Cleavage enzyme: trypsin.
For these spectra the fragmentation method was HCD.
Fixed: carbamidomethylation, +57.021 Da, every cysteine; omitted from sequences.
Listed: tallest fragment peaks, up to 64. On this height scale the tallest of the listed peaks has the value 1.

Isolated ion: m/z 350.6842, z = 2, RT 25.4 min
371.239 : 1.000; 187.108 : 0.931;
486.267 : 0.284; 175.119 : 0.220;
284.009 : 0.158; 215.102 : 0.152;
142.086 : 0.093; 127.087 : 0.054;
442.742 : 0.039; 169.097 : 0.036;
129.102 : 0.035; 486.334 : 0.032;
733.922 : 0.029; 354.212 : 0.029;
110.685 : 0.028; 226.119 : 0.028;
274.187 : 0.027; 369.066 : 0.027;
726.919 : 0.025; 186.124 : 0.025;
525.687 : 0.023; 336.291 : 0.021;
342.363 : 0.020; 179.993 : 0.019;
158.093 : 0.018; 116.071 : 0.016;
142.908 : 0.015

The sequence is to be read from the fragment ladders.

The precursor ion at m/z 350.6842 carries charge 2+, so its neutral mass is 699.354 Da.

y-ion series, C-terminus onward, starting at 19.018 (water plus a proton):
y1 175.119: +156.101 = R
y2 274.187: +99.068 = V
y3 371.239: +97.052 = P
y4 486.267: +115.028 = D
Delta (MH+ - last y): 214.09 = a gap, perhaps D + V

So far the sequence reads [214.09]DPVR, with masses in place of the unread parts.

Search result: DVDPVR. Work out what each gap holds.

DV weighs 214.095, for the gap of 214.09.
Its calculated mass is 699.355 Da, and the precursor gives 699.354.

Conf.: fairly confident
Matched peaks: {"y1-17": 158.093, "y1": 175.119, "a2": 187.108, "b2": 215.102, "y2": 274.187, "y3-17": 354.212, "y3": 371.239, "y4": 486.267}